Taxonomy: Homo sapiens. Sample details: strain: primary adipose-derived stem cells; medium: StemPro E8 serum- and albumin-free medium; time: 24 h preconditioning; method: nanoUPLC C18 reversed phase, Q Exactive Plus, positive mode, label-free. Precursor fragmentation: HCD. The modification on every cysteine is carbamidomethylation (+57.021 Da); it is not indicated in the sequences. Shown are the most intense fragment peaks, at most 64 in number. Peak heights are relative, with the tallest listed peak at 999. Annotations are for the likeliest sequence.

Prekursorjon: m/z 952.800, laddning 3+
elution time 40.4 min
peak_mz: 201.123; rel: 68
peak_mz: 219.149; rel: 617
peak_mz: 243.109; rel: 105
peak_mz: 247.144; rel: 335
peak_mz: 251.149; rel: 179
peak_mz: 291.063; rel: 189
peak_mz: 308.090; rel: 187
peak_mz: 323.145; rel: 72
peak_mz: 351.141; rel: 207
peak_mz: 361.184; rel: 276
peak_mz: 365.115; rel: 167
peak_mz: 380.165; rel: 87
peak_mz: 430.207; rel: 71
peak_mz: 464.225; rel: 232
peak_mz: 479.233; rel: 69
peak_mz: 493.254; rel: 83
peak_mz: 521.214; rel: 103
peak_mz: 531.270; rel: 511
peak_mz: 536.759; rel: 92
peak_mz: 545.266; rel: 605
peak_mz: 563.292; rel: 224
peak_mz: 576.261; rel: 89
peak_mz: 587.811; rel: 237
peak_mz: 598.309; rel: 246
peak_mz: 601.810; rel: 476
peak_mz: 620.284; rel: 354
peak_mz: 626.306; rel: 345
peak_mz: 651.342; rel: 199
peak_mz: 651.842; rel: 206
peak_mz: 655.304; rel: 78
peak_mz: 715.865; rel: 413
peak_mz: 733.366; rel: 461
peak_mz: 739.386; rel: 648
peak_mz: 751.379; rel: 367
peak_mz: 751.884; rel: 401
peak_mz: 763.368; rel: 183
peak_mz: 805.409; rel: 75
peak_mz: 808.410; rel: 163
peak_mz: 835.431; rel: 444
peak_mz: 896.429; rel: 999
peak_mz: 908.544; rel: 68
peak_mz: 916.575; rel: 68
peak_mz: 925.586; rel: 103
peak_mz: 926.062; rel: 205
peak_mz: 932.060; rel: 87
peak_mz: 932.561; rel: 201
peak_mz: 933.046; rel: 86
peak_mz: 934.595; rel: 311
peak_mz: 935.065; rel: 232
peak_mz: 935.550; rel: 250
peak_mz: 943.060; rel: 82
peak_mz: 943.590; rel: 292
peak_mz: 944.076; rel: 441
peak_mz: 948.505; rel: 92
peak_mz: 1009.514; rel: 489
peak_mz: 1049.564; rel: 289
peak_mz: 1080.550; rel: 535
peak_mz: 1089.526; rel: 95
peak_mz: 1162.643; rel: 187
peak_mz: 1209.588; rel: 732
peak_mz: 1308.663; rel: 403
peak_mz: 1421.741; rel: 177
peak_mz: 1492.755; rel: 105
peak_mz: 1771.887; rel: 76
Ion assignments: 361.184 y3 +GER, 521.214 y4 +C, 620.284 y5 +V, 733.366 y6 +L, 896.429 y7 +Y, 1009.514 y8 +L, 1080.550 y9 +A, 1209.588 y10 +E, 1308.663 y11 +V, 1421.741 y12 +L, 380.165 internal-NQH, 479.233 internal-VNQH, 493.254 internal-NQHL
First choice: [Acetyl]-AAAFVNQHLCGSHLVEALYLVCGER, 90%
Molecular formula: C125H194N36O37S2; Precursor neutral mass: 2855.378 Da; Residues the ladder does not order: A1-H13, G23-R25